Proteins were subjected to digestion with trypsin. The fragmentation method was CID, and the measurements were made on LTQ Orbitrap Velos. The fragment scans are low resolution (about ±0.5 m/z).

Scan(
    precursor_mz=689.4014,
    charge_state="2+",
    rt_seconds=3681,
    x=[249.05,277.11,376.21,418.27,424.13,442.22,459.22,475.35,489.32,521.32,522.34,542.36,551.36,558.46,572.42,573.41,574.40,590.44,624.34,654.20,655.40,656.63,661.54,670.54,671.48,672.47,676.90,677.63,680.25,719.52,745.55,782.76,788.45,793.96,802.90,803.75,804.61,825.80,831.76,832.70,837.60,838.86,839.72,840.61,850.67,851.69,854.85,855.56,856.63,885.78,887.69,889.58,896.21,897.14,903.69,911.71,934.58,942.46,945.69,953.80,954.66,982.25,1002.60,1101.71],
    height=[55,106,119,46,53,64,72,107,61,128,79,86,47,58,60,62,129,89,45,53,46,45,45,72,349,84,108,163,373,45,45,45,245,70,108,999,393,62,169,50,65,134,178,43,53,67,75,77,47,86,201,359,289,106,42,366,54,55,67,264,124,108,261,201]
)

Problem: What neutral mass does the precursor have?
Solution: By the relation M = (m/z − 1.00728) × 2, M is 1376.788 Da.

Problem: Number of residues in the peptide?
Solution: Residues: 13.

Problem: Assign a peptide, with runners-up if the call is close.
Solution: LYVLTVDVGGTIK
Certainty: 0.99

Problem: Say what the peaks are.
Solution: 418.27 [y4], 475.35 [y5], 574.40 [y6], 788.45 [y8], 889.58 [y9], 1002.60 [y10], 1101.71 [y11], 551.36 [y11++], 277.11 [b2], 376.21 [b3], 489.32 [b4], 590.44 [b5], 903.69 [b8], 542.36 [y11-H2O++], 572.42 [b5-H2O], 573.41 [b5-NH3], 671.48 [b6-H2O], 661.54 [a6], 680.25 [precursor-H2O++], 672.47 [b6-H2O 13C]

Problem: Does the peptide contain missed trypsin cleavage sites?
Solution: Zero.

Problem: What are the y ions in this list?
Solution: y4, y5, y6, y8, y9, y10 and y11.